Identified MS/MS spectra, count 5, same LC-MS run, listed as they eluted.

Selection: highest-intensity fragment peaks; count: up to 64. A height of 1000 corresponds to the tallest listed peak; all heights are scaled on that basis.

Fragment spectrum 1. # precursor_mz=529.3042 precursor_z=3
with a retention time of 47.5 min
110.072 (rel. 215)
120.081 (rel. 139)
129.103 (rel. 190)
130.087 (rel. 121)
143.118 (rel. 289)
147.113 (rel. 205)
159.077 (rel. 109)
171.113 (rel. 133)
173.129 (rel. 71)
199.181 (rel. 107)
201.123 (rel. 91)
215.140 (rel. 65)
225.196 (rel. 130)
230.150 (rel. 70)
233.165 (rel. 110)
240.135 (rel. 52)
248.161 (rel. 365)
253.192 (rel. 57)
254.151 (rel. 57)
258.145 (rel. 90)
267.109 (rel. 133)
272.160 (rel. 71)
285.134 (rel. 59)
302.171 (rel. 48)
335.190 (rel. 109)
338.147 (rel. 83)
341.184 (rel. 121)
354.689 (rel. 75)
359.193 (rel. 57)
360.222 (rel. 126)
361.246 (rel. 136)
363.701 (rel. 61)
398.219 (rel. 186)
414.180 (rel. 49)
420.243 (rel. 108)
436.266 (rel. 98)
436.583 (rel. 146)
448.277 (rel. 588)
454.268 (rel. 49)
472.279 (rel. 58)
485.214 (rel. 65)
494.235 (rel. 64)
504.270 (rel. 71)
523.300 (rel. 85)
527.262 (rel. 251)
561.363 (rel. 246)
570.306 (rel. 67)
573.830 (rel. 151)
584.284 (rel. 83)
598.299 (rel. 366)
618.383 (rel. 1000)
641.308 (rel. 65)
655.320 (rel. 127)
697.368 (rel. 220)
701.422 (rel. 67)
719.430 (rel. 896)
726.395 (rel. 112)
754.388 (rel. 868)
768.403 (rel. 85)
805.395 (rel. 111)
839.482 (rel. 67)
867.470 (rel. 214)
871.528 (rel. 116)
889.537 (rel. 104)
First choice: LFHEAVGLTGISLTK
Conf.: almost certain
Assigned peaks:
110.072 (rel. 215) "H immonium"
120.081 (rel. 139) "F immonium"
129.103 (rel. 190) "y1-H2O"
130.087 (rel. 121) "y1-NH3"
143.118 (rel. 289) "internal AV-CO"
147.113 (rel. 205) "y1"
159.077 (rel. 109) "internal TG"
171.113 (rel. 133) "internal AV"
173.129 (rel. 71) "internal IS-CO"
199.181 (rel. 107) "?"
201.123 (rel. 91) "internal IS"
215.140 (rel. 65) "internal LT"
225.196 (rel. 130) "?"
230.150 (rel. 70) "y2-H2O"
233.165 (rel. 110) "a2"
240.135 (rel. 52) "internal GIS-H2O"
248.161 (rel. 365) "y2"
253.192 (rel. 57) "?"
254.151 (rel. 57) "internal GLT-H2O"
258.145 (rel. 90) "internal GIS"
267.109 (rel. 133) "internal HE"
272.160 (rel. 71) "internal GLT"
285.134 (rel. 59) "internal FH"
302.171 (rel. 48) "internal SLT"
335.190 (rel. 109) "?"
338.147 (rel. 83) "internal HEA"
341.184 (rel. 121) "?"
354.689 (rel. 75) "?"
359.193 (rel. 57) "internal TGIS"
360.222 (rel. 126) "y7²⁺"
361.246 (rel. 136) "y3"
363.701 (rel. 61) "?"
398.219 (rel. 186) "b3"
414.180 (rel. 49) "internal FHE"
420.243 (rel. 108) "?"
436.266 (rel. 98) "y9-H2O²⁺"
436.583 (rel. 146) "?"
448.277 (rel. 588) "y4"
454.268 (rel. 49) "?"
472.279 (rel. 58) "?"
485.214 (rel. 65) "internal FHEA"
494.235 (rel. 64) "?"
504.270 (rel. 71) "b10-H2O²⁺"
523.300 (rel. 85) "parent-H2O³⁺"
527.262 (rel. 251) "b4"
561.363 (rel. 246) "y5"
570.306 (rel. 67) "a5"
573.830 (rel. 151) "?"
584.284 (rel. 83) "?"
598.299 (rel. 366) "b5"
618.383 (rel. 1000) "y6"
641.308 (rel. 65) "?"
655.320 (rel. 127) "?"
697.368 (rel. 220) "b6"
701.422 (rel. 67) "y7-H2O"
719.430 (rel. 896) "y7"
726.395 (rel. 112) "a7"
754.388 (rel. 868) "b7"
768.403 (rel. 85) "?"
805.395 (rel. 111) "?"
839.482 (rel. 67) "a8"
867.470 (rel. 214) "b8"
871.528 (rel. 116) "y9-H2O"
889.537 (rel. 104) "y9"

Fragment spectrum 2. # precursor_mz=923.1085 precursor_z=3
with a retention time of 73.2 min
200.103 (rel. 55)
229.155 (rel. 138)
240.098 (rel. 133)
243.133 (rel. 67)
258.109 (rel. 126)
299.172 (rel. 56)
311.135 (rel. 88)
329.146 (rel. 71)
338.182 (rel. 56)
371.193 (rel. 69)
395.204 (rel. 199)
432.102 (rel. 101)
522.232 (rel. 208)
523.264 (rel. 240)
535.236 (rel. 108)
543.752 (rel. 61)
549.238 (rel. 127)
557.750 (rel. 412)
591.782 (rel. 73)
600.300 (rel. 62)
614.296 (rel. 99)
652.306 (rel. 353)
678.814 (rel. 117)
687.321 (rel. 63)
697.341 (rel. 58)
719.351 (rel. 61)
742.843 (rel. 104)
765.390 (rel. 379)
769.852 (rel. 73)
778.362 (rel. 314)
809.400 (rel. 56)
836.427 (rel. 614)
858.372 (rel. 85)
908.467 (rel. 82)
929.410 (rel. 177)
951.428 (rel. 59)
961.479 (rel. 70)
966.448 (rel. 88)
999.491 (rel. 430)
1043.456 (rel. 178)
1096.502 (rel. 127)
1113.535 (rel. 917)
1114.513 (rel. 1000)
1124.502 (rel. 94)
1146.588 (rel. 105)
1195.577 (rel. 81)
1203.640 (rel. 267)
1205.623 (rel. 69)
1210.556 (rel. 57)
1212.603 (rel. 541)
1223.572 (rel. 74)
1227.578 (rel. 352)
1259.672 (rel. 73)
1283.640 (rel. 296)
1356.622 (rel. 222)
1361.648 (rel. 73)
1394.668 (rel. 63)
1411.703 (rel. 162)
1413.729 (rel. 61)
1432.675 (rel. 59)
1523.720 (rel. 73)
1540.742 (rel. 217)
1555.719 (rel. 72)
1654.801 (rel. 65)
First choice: YSLGHNDAANAIEQAVNYALEQGYR
Conf.: almost certain
Assigned peaks:
200.103 (rel. 55) "internal QA"
229.155 (rel. 138) "?"
240.098 (rel. 133) "internal EQ-H2O"
243.133 (rel. 67) "internal IE"
258.109 (rel. 126) "internal EQ"
299.172 (rel. 56) "internal NAI"
311.135 (rel. 88) "internal EQA-H2O"
329.146 (rel. 71) "internal EQA"
338.182 (rel. 56) "y2"
371.193 (rel. 69) "internal IEQ"
395.204 (rel. 199) "y3"
432.102 (rel. 101) "?"
522.232 (rel. 208) "b10²⁺"
523.264 (rel. 240) "y4"
535.236 (rel. 108) "?"
543.752 (rel. 61) "?"
549.238 (rel. 127) "b11-NH3²⁺"
557.750 (rel. 412) "b11²⁺"
591.782 (rel. 73) "?"
600.300 (rel. 62) "?"
614.296 (rel. 99) "b12²⁺"
652.306 (rel. 353) "y5"
678.814 (rel. 117) "b13²⁺"
687.321 (rel. 63) "?"
697.341 (rel. 58) "y12-H2O²⁺"
719.351 (rel. 61) "?"
742.843 (rel. 104) "b14²⁺"
765.390 (rel. 379) "y6"
769.852 (rel. 73) "b15-NH3²⁺"
778.362 (rel. 314) "b15²⁺"
809.400 (rel. 56) "?"
836.427 (rel. 614) "y7"
858.372 (rel. 85) "b8"
908.467 (rel. 82) "?"
929.410 (rel. 177) "b9"
951.428 (rel. 59) "?"
961.479 (rel. 70) "?"
966.448 (rel. 88) "b18²⁺"
999.491 (rel. 430) "y8"
1043.456 (rel. 178) "b10"
1096.502 (rel. 127) "?"
1113.535 (rel. 917) "y9"
1114.513 (rel. 1000) "?"
1124.502 (rel. 94) "?"
1146.588 (rel. 105) "?"
1195.577 (rel. 81) "y10-NH3"
1203.640 (rel. 267) "?"
1205.623 (rel. 69) "?"
1210.556 (rel. 57) "b12-NH3"
1212.603 (rel. 541) "y10"
1223.572 (rel. 74) "?"
1227.578 (rel. 352) "b12"
1259.672 (rel. 73) "?"
1283.640 (rel. 296) "y11"
1356.622 (rel. 222) "b13"
1361.648 (rel. 73) "?"
1394.668 (rel. 63) "y12-NH3"
1411.703 (rel. 162) "y12"
1413.729 (rel. 61) "?"
1432.675 (rel. 59) "?"
1523.720 (rel. 73) "y13-NH3"
1540.742 (rel. 217) "y13"
1555.719 (rel. 72) "b15"
1654.801 (rel. 65) "?"

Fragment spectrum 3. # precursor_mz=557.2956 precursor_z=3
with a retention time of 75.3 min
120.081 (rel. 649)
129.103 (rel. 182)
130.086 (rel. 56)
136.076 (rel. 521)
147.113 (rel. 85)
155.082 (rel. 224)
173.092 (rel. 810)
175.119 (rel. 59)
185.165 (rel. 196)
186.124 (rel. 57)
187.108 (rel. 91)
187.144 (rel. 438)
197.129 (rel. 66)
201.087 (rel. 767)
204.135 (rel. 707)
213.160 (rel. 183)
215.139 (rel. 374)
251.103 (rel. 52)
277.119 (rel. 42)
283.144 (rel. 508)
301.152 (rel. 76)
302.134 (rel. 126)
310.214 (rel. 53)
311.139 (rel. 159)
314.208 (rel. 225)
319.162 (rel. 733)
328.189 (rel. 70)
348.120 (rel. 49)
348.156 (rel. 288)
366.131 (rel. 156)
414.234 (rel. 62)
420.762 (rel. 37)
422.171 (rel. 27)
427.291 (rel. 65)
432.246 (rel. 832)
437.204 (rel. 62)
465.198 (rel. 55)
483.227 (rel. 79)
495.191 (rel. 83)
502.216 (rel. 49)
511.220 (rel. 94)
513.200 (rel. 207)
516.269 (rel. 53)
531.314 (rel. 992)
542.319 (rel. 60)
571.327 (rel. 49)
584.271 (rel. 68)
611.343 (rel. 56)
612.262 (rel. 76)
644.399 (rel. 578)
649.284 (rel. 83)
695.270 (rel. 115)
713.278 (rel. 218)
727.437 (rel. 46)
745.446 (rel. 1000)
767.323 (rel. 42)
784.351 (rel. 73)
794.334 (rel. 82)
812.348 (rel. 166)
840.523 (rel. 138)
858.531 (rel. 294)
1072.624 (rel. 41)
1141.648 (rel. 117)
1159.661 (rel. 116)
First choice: AEFYSDVLTLVIDGK
Conf.: almost certain
Assigned peaks:
120.081 (rel. 649) "F immonium"
129.103 (rel. 182) "y1-H2O"
130.086 (rel. 56) "y1-NH3"
136.076 (rel. 521) "Y immonium"
147.113 (rel. 85) "y1"
155.082 (rel. 224) "?"
173.092 (rel. 810) "a2"
175.119 (rel. 59) "?"
185.165 (rel. 196) "internal VL-CO"
186.124 (rel. 57) "y2-H2O"
187.108 (rel. 91) "y2-NH3"
187.144 (rel. 438) "internal LT-CO"
197.129 (rel. 66) "internal LT-H2O"
201.087 (rel. 767) "b2"
204.135 (rel. 707) "y2"
213.160 (rel. 183) "internal VL"
215.139 (rel. 374) "internal LT"
251.103 (rel. 52) "internal YS"
277.119 (rel. 42) "internal EF"
283.144 (rel. 508) "internal FY-CO"
301.152 (rel. 76) "y3-H2O"
302.134 (rel. 126) "y3-NH3"
310.214 (rel. 53) "?"
311.139 (rel. 159) "internal FY"
314.208 (rel. 225) "internal VLT"
319.162 (rel. 733) "y3"
328.189 (rel. 70) "internal DVL"
348.120 (rel. 49) "internal YSD-H2O"
348.156 (rel. 288) "b3"
366.131 (rel. 156) "internal YSD"
414.234 (rel. 62) "y4-H2O"
420.762 (rel. 37) "y8-H2O²⁺"
422.171 (rel. 27) "?"
427.291 (rel. 65) "internal VLTL"
432.246 (rel. 832) "y4"
437.204 (rel. 62) "?"
465.198 (rel. 55) "internal YSDV"
483.227 (rel. 79) "a4"
495.191 (rel. 83) "?"
502.216 (rel. 49) "?"
511.220 (rel. 94) "b4"
513.200 (rel. 207) "internal FYSD"
516.269 (rel. 53) "?"
531.314 (rel. 992) "y5"
542.319 (rel. 60) "?"
571.327 (rel. 49) "y11-H2O²⁺"
584.271 (rel. 68) "?"
611.343 (rel. 56) "?"
612.262 (rel. 76) "?"
644.399 (rel. 578) "y6"
649.284 (rel. 83) "?"
695.270 (rel. 115) "b6-H2O"
713.278 (rel. 218) "b6"
727.437 (rel. 46) "y7-H2O"
745.446 (rel. 1000) "y7"
767.323 (rel. 42) "?"
784.351 (rel. 73) "a7"
794.334 (rel. 82) "b7-H2O"
812.348 (rel. 166) "b7"
840.523 (rel. 138) "y8-H2O"
858.531 (rel. 294) "y8"
1072.624 (rel. 41) "y10"
1141.648 (rel. 117) "y11-H2O"
1159.661 (rel. 116) "y11"

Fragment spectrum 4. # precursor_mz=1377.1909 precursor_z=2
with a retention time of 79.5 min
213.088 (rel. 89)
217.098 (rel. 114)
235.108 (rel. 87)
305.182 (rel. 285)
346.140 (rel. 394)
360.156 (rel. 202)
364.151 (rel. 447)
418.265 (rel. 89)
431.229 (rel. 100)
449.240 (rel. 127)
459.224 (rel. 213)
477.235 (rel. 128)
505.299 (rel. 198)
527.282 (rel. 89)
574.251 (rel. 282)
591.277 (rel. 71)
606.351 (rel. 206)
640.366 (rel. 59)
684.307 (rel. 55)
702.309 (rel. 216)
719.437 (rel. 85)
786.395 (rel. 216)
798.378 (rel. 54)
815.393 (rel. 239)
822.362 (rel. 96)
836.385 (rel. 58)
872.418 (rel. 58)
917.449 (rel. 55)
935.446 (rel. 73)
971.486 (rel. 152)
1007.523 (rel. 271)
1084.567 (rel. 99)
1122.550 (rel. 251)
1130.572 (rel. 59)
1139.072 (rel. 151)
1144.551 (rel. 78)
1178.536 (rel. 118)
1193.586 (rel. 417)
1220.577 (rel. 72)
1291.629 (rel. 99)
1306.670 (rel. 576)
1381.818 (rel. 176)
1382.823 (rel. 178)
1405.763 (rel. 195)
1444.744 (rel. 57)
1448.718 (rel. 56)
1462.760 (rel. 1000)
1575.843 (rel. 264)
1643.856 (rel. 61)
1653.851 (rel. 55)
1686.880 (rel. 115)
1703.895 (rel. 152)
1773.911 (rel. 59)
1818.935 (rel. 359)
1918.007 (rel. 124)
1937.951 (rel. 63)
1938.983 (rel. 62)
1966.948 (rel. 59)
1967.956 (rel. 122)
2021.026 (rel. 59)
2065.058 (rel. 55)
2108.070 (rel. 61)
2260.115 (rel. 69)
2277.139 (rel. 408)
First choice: FSEIPDFVDQIGVLADC[+57.0215]QLTSIGTK
Conf.: almost certain
Assigned peaks:
213.088 (rel. 89) "internal PD"
217.098 (rel. 114) "b2-H2O"
235.108 (rel. 87) "b2"
305.182 (rel. 285) "y3"
346.140 (rel. 394) "b3-H2O"
360.156 (rel. 202) "internal PDF"
364.151 (rel. 447) "b3"
418.265 (rel. 89) "y4"
431.229 (rel. 100) "?"
449.240 (rel. 127) "a4"
459.224 (rel. 213) "b4-H2O"
477.235 (rel. 128) "b4"
505.299 (rel. 198) "y5"
527.282 (rel. 89) "?"
574.251 (rel. 282) "internal PDFVD"
591.277 (rel. 71) "?"
606.351 (rel. 206) "y6"
640.366 (rel. 59) "?"
684.307 (rel. 55) "?"
702.309 (rel. 216) "internal PDFVDQ"
719.437 (rel. 85) "y7"
786.395 (rel. 216) "?"
798.378 (rel. 54) "?"
815.393 (rel. 239) "?"
822.362 (rel. 96) "?"
836.385 (rel. 58) "b7"
872.418 (rel. 58) "?"
917.449 (rel. 55) "b8-H2O"
935.446 (rel. 73) "b8"
971.486 (rel. 152) "?"
1007.523 (rel. 271) "y9"
1084.567 (rel. 99) "?"
1122.550 (rel. 251) "y10"
1130.572 (rel. 59) "y21-NH3²⁺"
1139.072 (rel. 151) "y21²⁺"
1144.551 (rel. 78) "?"
1178.536 (rel. 118) "b10"
1193.586 (rel. 417) "y11"
1220.577 (rel. 72) "?"
1291.629 (rel. 99) "b11"
1306.670 (rel. 576) "y12"
1381.818 (rel. 176) "?"
1382.823 (rel. 178) "?"
1405.763 (rel. 195) "?"
1444.744 (rel. 57) "y14-H2O"
1448.718 (rel. 56) "?"
1462.760 (rel. 1000) "y14"
1575.843 (rel. 264) "y15"
1643.856 (rel. 61) "?"
1653.851 (rel. 55) "?"
1686.880 (rel. 115) "y16-NH3"
1703.895 (rel. 152) "y16"
1773.911 (rel. 59) "?"
1818.935 (rel. 359) "y17"
1918.007 (rel. 124) "y18"
1937.951 (rel. 63) "?"
1938.983 (rel. 62) "?"
1966.948 (rel. 59) "?"
1967.956 (rel. 122) "?"
2021.026 (rel. 59) "?"
2065.058 (rel. 55) "y19"
2108.070 (rel. 61) "?"
2260.115 (rel. 69) "y21-NH3"
2277.139 (rel. 408) "y21"

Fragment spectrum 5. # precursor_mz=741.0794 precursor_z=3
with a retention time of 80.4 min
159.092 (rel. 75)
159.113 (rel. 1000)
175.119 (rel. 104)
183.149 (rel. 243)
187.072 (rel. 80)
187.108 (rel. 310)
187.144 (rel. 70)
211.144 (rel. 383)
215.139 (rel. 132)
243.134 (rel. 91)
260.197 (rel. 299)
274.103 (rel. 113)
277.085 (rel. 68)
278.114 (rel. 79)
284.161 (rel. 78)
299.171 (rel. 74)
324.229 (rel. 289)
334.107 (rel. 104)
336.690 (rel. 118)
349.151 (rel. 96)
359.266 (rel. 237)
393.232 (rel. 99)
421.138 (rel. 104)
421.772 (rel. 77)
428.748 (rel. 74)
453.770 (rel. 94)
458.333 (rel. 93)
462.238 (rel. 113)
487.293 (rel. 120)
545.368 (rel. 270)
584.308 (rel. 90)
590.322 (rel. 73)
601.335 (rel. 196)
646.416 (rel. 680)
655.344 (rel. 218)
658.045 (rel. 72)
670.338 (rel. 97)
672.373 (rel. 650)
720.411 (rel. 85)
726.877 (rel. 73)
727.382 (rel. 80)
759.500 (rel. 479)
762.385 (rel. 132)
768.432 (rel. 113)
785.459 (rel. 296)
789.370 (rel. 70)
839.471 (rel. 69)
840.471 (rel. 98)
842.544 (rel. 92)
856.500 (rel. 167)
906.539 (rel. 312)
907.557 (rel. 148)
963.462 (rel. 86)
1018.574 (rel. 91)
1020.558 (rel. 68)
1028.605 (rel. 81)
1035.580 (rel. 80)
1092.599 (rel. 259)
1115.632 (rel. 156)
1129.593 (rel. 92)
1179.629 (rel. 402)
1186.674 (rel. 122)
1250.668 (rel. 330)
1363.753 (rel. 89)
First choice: SVPLLYNALASGEM[+15.9949]LTSVVLK
Conf.: almost certain
Assigned peaks:
159.092 (rel. 75) "?"
159.113 (rel. 1000) "a2"
175.119 (rel. 104) "?"
183.149 (rel. 243) "internal PL-CO"
187.072 (rel. 80) "internal GE"
187.108 (rel. 310) "b2"
187.144 (rel. 70) "internal LT-CO"
211.144 (rel. 383) "internal PL"
215.139 (rel. 132) "internal LT"
243.134 (rel. 91) "?"
260.197 (rel. 299) "y2"
274.103 (rel. 113) "internal SGE"
277.085 (rel. 68) "internal EM[+15.9949]"
278.114 (rel. 79) "internal YN"
284.161 (rel. 78) "b3"
299.171 (rel. 74) "internal NAL"
324.229 (rel. 289) "internal PLL"
334.107 (rel. 104) "internal GEM[+15.9949]"
336.690 (rel. 118) "?"
349.151 (rel. 96) "internal YNA"
359.266 (rel. 237) "y3"
393.232 (rel. 99) "?"
421.138 (rel. 104) "internal SGEM[+15.9949]"
421.772 (rel. 77) "y8-CH4SO²⁺"
428.748 (rel. 74) "?"
453.770 (rel. 94) "y8²⁺"
458.333 (rel. 93) "y4"
462.238 (rel. 113) "internal LYNA"
487.293 (rel. 120) "internal PLLY"
545.368 (rel. 270) "y5"
584.308 (rel. 90) "?"
590.322 (rel. 73) "y11²⁺"
601.335 (rel. 196) "internal PLLYN"
646.416 (rel. 680) "y6"
655.344 (rel. 218) "?"
658.045 (rel. 72) "?"
670.338 (rel. 97) "?"
672.373 (rel. 650) "internal PLLYNA"
720.411 (rel. 85) "?"
726.877 (rel. 73) "?"
727.382 (rel. 80) "?"
759.500 (rel. 479) "y7"
762.385 (rel. 132) "?"
768.432 (rel. 113) "?"
785.459 (rel. 296) "?"
789.370 (rel. 70) "?"
839.471 (rel. 69) "?"
840.471 (rel. 98) "b8-H2O"
842.544 (rel. 92) "y8-CH4SO"
856.500 (rel. 167) "?"
906.539 (rel. 312) "y8"
907.557 (rel. 148) "y8 iso1"
963.462 (rel. 86) "?"
1018.574 (rel. 91) "?"
1020.558 (rel. 68) "?"
1028.605 (rel. 81) "y10-CH4SO"
1035.580 (rel. 80) "y9"
1092.599 (rel. 259) "y10"
1115.632 (rel. 156) "y11-CH4SO"
1129.593 (rel. 92) "?"
1179.629 (rel. 402) "y11"
1186.674 (rel. 122) "y12-CH4SO"
1250.668 (rel. 330) "y12"
1363.753 (rel. 89) "y13"

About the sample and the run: The sample was sourced from Photorhabdus laumondii. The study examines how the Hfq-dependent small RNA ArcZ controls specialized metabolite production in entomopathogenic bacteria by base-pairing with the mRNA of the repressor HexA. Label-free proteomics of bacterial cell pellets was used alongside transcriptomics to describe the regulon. The enzyme used for digestion was trypsin. Which instrument? Q Exactive.